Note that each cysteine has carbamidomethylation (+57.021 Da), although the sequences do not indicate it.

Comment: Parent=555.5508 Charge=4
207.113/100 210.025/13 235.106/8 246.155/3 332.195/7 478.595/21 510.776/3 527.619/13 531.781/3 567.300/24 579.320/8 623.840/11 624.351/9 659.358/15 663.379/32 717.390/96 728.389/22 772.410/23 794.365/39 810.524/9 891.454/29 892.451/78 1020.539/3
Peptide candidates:
#1 QHISLPPEALATTEVRTEAR (prob. 0.90)
Modified residues: none | Chemical formula: C95H159N29O32 | Monoisotopic mass: 2218.1706 Da | Error: +1.6 ppm | Explained intensity: 15% | Backbone bonds with an ion: 7 of 19 | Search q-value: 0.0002 | Protein's organism: Pseudomonas putida | Order taken from the database: Q1-L5, P7-E8, T12-E18, A19-R20
Fragment annotation: 246.155 is y2; 531.781 is y9(2+); 567.300 is y10(2+); 623.840 is y11(2+); 659.358 is y12(2+); 772.410 is y14(2+); 579.320 is b5

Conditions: Species: Pseudomonas putida KT2440. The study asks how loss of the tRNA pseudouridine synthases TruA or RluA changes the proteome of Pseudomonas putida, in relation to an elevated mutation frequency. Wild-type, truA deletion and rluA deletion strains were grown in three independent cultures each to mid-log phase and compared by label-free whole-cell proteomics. Sample conditions: strain: PaW85 (KT2440 isogenic); material: whole cells; genotype: rluA deletion; medium: M9 glucose + casamino acids; time: mid-log phase. The proteins had been digested by trypsin. The data come from LTQ Orbitrap XL.